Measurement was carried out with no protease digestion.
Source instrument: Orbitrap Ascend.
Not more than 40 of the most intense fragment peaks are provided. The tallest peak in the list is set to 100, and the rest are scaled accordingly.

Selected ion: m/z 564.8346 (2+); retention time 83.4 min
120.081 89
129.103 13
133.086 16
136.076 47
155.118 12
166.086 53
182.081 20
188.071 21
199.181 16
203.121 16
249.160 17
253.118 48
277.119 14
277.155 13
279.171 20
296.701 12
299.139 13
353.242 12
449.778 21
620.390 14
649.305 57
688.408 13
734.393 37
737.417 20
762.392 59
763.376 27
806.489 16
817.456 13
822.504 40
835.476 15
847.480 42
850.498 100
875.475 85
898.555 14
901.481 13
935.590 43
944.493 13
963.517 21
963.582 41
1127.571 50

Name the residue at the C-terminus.
The residue is phenylalanine (F).

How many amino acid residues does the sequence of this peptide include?
9 residues long.

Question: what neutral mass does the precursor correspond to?
First m/z − 1.00728, then × 2: 1127.655 Da.

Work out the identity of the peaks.
120.081  F immonium
166.086  y1
203.121  a2
279.171  y2
449.778  y7 2+
737.417  b6
822.504  a7
850.498  b7
898.555  y7
935.590  a8
963.582  b8

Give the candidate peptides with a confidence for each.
{"VMHKQLLLF": "99%"}

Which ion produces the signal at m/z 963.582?
The signal at m/z 963.582 is annotated b8: the first 8 residues (VMHKQLLL), charge 1+.

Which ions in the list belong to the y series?
y1, y2 and y7.